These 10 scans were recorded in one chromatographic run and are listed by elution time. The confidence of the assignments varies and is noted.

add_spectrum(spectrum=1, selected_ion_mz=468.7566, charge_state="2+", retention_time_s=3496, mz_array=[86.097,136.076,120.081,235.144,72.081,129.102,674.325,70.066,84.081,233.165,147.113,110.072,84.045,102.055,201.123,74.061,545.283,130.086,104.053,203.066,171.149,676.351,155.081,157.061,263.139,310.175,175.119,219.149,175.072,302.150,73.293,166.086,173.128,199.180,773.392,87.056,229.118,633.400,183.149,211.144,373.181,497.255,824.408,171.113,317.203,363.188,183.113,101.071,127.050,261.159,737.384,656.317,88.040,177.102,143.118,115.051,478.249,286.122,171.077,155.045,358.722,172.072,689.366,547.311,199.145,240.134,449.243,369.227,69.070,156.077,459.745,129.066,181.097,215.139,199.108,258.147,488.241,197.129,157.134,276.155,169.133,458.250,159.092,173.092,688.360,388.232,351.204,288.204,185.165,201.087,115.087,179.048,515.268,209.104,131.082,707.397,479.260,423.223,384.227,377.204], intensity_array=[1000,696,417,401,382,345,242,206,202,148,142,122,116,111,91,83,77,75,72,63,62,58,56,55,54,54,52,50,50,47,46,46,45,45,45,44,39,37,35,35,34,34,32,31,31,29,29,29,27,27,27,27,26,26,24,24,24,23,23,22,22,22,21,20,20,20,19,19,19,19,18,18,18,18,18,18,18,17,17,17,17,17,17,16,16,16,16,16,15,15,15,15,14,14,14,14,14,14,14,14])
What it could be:
* FIEAISEK | 0.60
* anything else | 0.40
Explained peaks:
m/z 86.097: imm L/I
m/z 120.081: imm F
m/z 129.102: y1-H2O
m/z 84.081: imm K-NH3
m/z 233.165: a2
m/z 147.113: y1
m/z 84.045: imm E-H2O
m/z 102.055: imm E
m/z 130.086: y1-NH3
m/z 676.351: y6
m/z 363.188: y3
m/z 261.159: b2
m/z 547.311: y5
m/z 459.745: precursor-H2O 2+
m/z 258.147: y2-H2O
m/z 276.155: y2

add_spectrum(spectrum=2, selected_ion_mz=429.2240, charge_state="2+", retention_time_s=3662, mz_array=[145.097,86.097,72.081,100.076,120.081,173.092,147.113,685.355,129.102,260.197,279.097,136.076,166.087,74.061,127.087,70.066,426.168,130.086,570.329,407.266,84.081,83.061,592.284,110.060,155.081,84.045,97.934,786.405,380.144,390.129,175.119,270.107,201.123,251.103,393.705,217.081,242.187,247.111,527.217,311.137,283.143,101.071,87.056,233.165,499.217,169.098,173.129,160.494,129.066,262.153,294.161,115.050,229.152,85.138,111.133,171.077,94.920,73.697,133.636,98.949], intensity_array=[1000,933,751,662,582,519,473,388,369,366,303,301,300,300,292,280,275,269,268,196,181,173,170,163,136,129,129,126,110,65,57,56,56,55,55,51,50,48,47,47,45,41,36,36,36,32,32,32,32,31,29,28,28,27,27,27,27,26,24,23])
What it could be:
* TAYDFIK | 0.25
* anything else | 0.75
Explained peaks:
m/z 145.097: a2
m/z 86.097: imm L/I
m/z 120.081: imm F
m/z 173.092: b2
m/z 147.113: y1
m/z 685.355: y5
m/z 129.102: y1-H2O
m/z 260.197: y2
m/z 279.097: internal YD
m/z 136.076: imm Y
m/z 74.061: a1
m/z 426.168: internal YDF
m/z 130.086: y1-NH3
m/z 407.266: y3
m/z 84.081: imm K-NH3
m/z 155.081: b2-H2O
m/z 251.103: internal YD-CO
m/z 242.187: y2-H2O

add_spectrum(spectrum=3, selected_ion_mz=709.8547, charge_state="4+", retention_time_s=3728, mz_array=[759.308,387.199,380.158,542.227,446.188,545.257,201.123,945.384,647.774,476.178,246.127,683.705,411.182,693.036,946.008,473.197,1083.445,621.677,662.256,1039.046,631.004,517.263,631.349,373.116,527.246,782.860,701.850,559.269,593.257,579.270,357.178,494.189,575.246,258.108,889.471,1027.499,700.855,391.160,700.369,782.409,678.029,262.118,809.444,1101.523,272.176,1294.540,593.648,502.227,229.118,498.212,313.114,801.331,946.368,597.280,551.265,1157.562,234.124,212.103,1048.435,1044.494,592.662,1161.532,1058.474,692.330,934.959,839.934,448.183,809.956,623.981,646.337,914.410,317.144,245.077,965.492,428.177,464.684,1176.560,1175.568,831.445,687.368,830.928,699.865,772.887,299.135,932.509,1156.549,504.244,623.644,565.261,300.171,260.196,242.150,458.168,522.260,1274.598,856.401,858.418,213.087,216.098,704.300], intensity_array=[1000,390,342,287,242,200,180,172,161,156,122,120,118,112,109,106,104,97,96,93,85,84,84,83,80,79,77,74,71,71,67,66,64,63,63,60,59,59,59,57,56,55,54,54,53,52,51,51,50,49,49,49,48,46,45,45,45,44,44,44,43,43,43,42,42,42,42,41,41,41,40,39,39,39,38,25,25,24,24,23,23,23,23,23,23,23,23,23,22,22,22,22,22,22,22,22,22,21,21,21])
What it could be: unassigned

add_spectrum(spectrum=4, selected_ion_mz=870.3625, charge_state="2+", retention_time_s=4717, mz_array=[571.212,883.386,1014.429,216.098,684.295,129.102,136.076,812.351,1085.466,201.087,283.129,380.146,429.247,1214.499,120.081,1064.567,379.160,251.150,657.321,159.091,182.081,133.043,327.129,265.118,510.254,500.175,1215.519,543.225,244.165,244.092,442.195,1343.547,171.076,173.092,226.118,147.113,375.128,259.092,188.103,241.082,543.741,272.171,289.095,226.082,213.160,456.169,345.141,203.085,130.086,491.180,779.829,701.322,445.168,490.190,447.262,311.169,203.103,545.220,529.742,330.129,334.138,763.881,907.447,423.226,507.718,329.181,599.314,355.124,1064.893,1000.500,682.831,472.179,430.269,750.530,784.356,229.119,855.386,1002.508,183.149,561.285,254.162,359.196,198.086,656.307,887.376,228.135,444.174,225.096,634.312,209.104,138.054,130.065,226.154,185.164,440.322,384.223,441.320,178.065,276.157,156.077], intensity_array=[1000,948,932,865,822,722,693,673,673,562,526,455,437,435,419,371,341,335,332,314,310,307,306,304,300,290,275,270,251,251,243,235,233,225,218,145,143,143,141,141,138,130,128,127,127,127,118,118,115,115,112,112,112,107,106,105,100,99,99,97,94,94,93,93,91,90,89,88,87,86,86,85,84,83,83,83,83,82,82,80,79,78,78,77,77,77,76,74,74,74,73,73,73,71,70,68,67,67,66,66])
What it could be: no confident match

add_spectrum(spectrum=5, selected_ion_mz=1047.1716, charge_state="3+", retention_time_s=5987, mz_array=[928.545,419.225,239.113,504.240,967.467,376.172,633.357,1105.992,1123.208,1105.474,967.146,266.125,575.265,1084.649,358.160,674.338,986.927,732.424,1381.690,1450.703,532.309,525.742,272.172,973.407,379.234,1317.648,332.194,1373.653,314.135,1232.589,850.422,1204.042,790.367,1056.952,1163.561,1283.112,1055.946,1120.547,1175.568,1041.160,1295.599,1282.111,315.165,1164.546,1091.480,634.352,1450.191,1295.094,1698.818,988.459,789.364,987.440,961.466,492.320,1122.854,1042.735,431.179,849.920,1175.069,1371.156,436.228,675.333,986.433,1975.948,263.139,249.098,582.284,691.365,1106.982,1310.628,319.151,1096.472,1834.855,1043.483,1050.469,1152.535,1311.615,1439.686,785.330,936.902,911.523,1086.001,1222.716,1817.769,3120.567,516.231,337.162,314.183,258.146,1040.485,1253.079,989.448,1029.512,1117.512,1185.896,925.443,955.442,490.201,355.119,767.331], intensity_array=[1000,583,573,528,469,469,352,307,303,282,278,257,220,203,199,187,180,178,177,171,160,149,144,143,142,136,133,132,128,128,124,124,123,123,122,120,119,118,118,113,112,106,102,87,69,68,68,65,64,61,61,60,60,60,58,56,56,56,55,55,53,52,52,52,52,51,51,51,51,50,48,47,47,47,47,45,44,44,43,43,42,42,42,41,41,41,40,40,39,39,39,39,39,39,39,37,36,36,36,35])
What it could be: no confident match

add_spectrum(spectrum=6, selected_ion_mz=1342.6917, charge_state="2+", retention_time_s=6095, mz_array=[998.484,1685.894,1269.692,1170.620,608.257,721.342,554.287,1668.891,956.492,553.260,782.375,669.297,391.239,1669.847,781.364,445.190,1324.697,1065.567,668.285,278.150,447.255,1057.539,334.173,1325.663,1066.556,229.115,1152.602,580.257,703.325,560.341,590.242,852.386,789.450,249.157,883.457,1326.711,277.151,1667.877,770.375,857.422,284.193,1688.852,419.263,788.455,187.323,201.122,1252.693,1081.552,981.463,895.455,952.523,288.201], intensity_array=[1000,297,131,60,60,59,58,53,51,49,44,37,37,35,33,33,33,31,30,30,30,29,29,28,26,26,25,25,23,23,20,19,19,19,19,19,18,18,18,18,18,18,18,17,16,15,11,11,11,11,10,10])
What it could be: unassigned

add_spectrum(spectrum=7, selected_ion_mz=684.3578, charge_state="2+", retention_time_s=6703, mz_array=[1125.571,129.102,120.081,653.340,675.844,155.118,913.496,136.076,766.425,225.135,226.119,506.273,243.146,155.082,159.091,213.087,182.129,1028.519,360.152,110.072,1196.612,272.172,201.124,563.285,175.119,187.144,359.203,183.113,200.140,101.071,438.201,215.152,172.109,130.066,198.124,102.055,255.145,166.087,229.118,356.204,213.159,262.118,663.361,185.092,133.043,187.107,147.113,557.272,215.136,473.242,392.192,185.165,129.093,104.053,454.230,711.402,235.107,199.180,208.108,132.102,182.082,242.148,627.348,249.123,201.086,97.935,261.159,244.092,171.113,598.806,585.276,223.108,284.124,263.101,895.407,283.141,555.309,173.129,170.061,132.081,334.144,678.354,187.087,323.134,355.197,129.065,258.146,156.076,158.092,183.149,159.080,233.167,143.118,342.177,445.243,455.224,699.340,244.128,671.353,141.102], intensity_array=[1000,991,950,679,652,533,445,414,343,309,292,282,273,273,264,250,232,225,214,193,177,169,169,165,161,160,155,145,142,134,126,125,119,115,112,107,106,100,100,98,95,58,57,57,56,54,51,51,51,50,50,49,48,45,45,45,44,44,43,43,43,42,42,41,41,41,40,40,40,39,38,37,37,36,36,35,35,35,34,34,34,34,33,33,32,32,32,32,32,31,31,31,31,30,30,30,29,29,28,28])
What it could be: unassigned

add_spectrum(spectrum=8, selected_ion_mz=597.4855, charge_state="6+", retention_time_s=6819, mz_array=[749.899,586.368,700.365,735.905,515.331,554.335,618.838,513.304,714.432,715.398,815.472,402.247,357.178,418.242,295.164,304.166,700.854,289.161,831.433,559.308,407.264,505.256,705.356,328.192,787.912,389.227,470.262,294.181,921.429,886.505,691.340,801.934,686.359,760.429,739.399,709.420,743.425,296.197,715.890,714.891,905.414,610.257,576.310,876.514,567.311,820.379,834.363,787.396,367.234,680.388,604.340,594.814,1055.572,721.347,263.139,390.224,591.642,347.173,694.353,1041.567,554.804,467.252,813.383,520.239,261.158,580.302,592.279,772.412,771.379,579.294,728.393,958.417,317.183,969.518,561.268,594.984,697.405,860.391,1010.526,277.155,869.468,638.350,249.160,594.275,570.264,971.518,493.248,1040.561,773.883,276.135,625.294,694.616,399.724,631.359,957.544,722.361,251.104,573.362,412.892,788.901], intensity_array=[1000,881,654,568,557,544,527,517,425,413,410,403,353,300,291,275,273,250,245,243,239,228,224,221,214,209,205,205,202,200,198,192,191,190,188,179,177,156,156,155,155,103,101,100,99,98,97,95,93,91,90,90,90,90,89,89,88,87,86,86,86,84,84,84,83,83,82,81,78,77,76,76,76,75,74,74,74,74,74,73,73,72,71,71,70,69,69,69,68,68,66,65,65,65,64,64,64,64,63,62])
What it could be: no confident match

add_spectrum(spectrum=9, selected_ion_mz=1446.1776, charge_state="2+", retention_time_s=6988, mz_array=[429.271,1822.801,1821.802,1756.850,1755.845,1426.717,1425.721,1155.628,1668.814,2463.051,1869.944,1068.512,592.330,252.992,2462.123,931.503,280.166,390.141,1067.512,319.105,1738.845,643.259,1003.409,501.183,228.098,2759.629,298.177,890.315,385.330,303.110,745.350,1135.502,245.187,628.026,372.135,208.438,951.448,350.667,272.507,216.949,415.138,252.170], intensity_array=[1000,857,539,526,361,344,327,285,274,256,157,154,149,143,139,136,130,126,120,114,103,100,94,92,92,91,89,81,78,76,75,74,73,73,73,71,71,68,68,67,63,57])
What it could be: no reliable match

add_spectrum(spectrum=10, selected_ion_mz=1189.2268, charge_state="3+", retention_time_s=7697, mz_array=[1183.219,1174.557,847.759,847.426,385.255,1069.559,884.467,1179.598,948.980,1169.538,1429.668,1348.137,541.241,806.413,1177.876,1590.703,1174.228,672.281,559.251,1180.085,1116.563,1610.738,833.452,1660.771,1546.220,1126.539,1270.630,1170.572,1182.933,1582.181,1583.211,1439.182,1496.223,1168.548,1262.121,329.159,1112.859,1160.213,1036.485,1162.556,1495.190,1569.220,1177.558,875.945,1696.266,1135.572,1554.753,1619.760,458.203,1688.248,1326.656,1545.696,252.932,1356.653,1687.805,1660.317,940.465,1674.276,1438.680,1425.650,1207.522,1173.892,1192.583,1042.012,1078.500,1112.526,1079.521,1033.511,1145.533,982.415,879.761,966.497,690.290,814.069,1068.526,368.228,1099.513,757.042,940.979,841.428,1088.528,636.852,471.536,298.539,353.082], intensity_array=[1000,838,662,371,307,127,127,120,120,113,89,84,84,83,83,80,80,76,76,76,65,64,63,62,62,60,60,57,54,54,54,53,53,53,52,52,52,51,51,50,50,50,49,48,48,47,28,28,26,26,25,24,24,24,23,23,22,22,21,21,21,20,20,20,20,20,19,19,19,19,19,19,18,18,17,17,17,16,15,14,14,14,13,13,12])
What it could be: unidentified

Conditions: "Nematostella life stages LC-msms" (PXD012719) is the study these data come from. In terms of species, the sample is from Nematostella vectensis. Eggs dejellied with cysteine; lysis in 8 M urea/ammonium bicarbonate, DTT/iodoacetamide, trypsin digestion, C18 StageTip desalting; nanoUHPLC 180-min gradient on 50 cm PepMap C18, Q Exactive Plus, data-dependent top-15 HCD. The proteins had been digested by trypsin. Method used for fragmentation: HCD.